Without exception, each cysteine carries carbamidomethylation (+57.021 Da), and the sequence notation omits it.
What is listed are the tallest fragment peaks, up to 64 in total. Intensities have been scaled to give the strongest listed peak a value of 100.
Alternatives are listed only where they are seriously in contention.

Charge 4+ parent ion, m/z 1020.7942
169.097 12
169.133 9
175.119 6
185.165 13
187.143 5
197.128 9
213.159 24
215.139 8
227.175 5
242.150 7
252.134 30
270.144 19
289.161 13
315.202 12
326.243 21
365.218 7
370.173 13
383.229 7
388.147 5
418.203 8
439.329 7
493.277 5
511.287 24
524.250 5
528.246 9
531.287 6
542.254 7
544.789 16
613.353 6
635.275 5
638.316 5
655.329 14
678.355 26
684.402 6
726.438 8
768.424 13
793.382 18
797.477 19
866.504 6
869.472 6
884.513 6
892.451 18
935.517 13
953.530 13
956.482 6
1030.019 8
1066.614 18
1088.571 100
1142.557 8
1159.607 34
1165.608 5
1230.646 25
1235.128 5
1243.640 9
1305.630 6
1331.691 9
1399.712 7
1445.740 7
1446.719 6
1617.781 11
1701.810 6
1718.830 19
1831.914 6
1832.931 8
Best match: VILLTDAASSIPATIQPSGQTALITGDNTAAPVVDFLENR
How sure: 99%
PTMs: none; Monoisotopic mass: 4079.1427 Da; Error: +1.2 ppm; Explained intensity: 79%; Cleavages seen: 21 of 39; Source protein: Cell shape-determining protein MreC (mreC, Q5LWC3); Taxon: Ruegeria pomeroyi; Measured neutral mass: 4079.148 Da
Peak labels:
169.097 12 int. PA
169.133 9 int. PV-CO
175.119 6 y(1)
185.165 13 a(2)
187.143 5 int. LT-CO
197.128 9 int. PV
213.159 24 b(2)
215.139 8 int. LT
227.175 5 int. IL
242.150 7 int. IQ
252.134 30 int. PAT-H2O
270.144 19 int. PAT
289.161 13 y(2)
315.202 12 ?
326.243 21 b(3)
365.218 7 ?
370.173 13 int. QPSG
383.229 7 int. IPAT
388.147 5 int. TGDN
418.203 8 y(3)
439.329 7 b(4)
493.277 5 ?
511.287 24 int. PATIQ
524.250 5 ?
528.246 9 ?
531.287 6 y(4)
542.254 7 int. PSGQTA
544.789 16 y(9)++
613.353 6 ?
635.275 5 ?
638.316 5 ?
655.329 14 ?
678.355 26 y(5)
684.402 6 ?
726.438 8 b(7)
768.424 13 ?
793.382 18 y(6)
797.477 19 b(8)
866.504 6 b(9)-H2O
869.472 6 ?
884.513 6 b(9)
892.451 18 y(7)
935.517 13 ?
953.530 13 b(10)-H2O
956.482 6 ?
1030.019 8 ?
1066.614 18 b(11)-H2O
1088.571 100 y(9)
1142.557 8 ?
1159.607 34 y(10)
1165.608 5 ?
1230.646 25 y(11)
1235.128 5 ?
1243.640 9 ?
1305.630 6 ?
1331.691 9 y(12)
1399.712 7 ?
1445.740 7 y(13)
1446.719 6 ?
1617.781 11 y(15)
1701.810 6 y(16)-NH3
1718.830 19 y(16)
1831.914 6 y(17)
1832.931 8 y(17) isotope

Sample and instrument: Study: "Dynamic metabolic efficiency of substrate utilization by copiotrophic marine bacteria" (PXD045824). Organisms in this study: Alteromonas macleodii and Ruegeria pomeroyi DSS-3. Sample conditions: strain: DSS-3; material: cells; medium: glucose + acetate. Cleavage enzyme: trypsin. For these measurements the instrument was Orbitrap Fusion.